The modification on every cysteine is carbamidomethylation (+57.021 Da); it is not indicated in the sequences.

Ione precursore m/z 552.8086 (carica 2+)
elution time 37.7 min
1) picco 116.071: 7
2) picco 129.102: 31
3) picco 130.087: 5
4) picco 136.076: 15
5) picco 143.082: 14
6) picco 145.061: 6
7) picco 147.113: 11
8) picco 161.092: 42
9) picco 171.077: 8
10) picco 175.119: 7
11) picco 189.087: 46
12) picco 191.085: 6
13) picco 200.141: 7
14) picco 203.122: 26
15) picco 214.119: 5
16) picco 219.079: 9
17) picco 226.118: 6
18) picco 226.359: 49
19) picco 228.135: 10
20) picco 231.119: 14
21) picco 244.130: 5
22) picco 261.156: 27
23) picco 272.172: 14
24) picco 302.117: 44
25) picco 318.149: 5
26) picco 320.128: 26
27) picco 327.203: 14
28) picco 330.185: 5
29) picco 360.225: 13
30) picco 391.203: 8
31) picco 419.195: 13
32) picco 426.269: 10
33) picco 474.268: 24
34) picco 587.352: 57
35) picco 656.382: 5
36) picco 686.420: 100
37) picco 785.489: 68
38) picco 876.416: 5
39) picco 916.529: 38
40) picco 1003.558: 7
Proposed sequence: TSMVVLNVNK
Estimated probability: 0.99
Modified residues: none | Chemical formula: C47H85N13O15S | Mass error: +1.6 ppm | Matched intensity: 84% | Backbone bonds with an ion: 9 of 9 | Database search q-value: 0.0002 | Protein match: Supervillin (SVIL, O95425) | Measured neutral mass: 1103.603 Da | Residues whose order the peaks leave open: none
Peak assignments:
- y1 +K, 147.11
- y2 +N, 261.16
- y3 +V, 360.23
- y4 +N, 474.27
- y5 +L, 587.35
- y6 +V, 686.42
- y7 +V, 785.49
- y8 +M, 916.53
- y9 +S, 1003.56
- b2 +TS, 189.09
- b3 +M, 320.13
- b4 +V, 419.20
- y1-H2O, 129.10
- y1-NH3, 130.09
- y2-NH3, 244.13
- b2-H2O, 171.08
- b3-H2O, 302.12
- a2, 161.09
- a4, 391.20
- int. SM-CO, 191.09
- int. LN-CO, 200.14
- int. MV-CO, 203.12
- int. NV, 214.12
- int. SM, 219.08
- int. LN, 228.14
- int. MV, 231.12
- int. SMV, 318.15
- int. VLN, 327.20
- int. MVV, 330.19
- int. VVLN, 426.27

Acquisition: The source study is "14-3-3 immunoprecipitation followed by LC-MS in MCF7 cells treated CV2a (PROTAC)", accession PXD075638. Sample species: Homo sapiens. Conditions of this sample: strain: MCF7; material: cells; extract: pan-14-3-3 immunoprecipitation. Protein cleavage by trypsin. The mass spectrometer used was Orbitrap Exploris 480, with HCD as the fragmentation method.